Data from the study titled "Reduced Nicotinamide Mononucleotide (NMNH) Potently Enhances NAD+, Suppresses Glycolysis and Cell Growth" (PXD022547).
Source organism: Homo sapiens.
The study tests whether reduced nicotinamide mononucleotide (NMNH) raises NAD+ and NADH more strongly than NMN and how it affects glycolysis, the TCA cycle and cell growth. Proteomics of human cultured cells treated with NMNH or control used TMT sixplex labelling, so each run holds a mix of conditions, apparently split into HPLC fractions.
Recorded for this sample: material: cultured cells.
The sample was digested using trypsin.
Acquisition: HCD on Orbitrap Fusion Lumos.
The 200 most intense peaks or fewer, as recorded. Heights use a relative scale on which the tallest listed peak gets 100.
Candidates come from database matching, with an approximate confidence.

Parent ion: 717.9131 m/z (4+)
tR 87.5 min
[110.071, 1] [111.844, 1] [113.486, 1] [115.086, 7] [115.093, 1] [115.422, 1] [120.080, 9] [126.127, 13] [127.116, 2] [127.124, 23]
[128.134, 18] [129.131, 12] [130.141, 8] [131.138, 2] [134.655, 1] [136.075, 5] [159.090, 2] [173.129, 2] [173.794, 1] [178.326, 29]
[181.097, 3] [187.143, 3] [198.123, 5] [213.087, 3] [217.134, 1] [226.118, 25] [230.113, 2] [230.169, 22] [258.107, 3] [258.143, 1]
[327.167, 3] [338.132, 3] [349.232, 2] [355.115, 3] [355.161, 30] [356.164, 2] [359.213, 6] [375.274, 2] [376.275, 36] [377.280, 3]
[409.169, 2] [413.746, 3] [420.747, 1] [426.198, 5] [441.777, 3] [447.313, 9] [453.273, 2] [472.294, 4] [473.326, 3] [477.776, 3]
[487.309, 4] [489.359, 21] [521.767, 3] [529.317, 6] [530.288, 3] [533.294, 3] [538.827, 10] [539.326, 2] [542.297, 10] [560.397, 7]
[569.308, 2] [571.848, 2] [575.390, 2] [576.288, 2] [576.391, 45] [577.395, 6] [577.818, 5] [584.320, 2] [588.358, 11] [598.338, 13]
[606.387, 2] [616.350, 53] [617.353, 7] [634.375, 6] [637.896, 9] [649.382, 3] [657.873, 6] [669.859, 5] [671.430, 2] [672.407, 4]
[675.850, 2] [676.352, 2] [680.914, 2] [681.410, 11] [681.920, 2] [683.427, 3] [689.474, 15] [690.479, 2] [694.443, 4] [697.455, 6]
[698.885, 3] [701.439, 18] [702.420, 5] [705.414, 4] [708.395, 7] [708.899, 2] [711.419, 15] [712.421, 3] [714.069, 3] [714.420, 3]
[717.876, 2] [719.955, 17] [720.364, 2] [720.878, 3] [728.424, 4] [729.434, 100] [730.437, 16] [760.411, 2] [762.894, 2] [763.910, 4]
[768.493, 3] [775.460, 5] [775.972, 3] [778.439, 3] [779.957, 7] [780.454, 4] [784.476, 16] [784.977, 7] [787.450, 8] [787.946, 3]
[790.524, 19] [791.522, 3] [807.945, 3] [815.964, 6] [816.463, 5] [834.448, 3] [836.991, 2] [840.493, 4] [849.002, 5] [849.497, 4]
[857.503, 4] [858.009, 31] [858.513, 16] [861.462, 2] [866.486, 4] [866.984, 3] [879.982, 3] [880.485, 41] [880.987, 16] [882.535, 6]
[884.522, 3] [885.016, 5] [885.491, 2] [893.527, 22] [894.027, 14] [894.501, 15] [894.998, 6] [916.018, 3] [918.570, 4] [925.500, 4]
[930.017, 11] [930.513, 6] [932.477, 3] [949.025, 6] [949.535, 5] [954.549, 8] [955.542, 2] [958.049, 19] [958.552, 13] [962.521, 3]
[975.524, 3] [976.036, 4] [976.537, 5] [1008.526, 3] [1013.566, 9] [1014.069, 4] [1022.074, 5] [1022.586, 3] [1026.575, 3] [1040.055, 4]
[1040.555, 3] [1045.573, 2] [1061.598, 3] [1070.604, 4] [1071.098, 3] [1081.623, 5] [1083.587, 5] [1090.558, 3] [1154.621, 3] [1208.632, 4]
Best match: [+229.1629]-ELGSLPQEAFEK[+229.1629]YQTLSLK[+229.1629]
Reliability: confident
Mods: a TMT 6/10/11-plex tag on the N-terminus, a TMT 6/10/11-plex tag on K12 and a TMT 6/10/11-plex tag on K19 | Chemical formula: C123[13C]12H217N26[15N]3O38 | Calculated monoisotopic mass: 2867.6253 Da | Share of listed intensity explained: 65% | Backbone bonds with an ion: 18 of 18 | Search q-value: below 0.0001 | Source protein: Structural maintenance of chromosomes protein 3 (SMC3, Q9UQE7) | Residues: 945-963 | Stretches of unproven order: none
Peak identities:
| m/z | ion |
|---|---|
| 376.275 | y1 |
| 489.359 | y2 |
| 576.391 | y3 |
| 689.474 | y4 |
| 790.524 | y5 |
| 719.955 | y8++ |
| 784.476 | y9++ |
| 858.009 | y10++ |
| 893.527 | y11++ |
| 958.049 | y12++ |
| 1022.074 | y13++ |
| 1070.604 | y14++ |
| 714.069 | y14+++ |
| 359.213 | b1 |
| 472.294 | b2 |
| 529.317 | b3 |
| 616.350 | b4 |
| 729.434 | b5 |
| 954.549 | b7 |
| 1083.587 | b8 |
| 1154.621 | b9 |
| 894.501 | b12++ |
| 976.036 | b13++ |
| 1040.055 | b14++ |
| 849.002 | y10-H2O++ |
| 884.522 | y11-H2O++ |
| 885.016 | y11-NH3++ |
| 1013.566 | y13-NH3++ |
| 1061.598 | y14-H2O++ |
| 598.338 | b4-H2O |
| 711.419 | b5-H2O |
| 885.491 | b12-H2O++ |
| 588.358 | a4 |
| 701.439 | a5 |
| 198.123 | int. PQ-CO |
| 226.118 | int. PQ |
| 230.113 | int. QT |
| 258.107 | int. QE |
| 258.143 | int. LGS |
| 355.161 | int. PQE |
| 426.198 | int. PQEA |
| 487.309 | int. EK[+229.1629] |
| 634.375 | int. FEK[+229.1629] |
| 649.382 | int. K[+229.1629]YQ |
| 705.414 | int. AFEK[+229.1629] |
| 120.080 | immonium F |
| 136.075 | immonium Y |
| 230.169 | intact tag |
| 126.127 | reporter |
| 127.124 | reporter |
| 128.134 | reporter |
| 129.131 | reporter |
| 130.141 | reporter |
| 131.138 | reporter |
| 356.164 | int. PQE isotope |
| 377.280 | y1 isotope |
| 577.395 | y3 isotope |
| 617.353 | b4 isotope |
| 690.479 | y4 isotope |
| 712.421 | b5-H2O isotope |
| 730.437 | b5 isotope |
| 784.977 | y9++ isotope |
| 791.522 | y5 isotope |
| 849.497 | y10-H2O++ isotope |
| 858.513 | y10++ isotope |
| 894.027 | y11++ isotope |
| 894.998 | b12++ isotope |
| 958.552 | y12++ isotope |
| 976.537 | b13++ isotope |
| 1014.069 | y13-NH3++ isotope |
| 1040.555 | b14++ isotope |
| 1071.098 | y14++ isotope |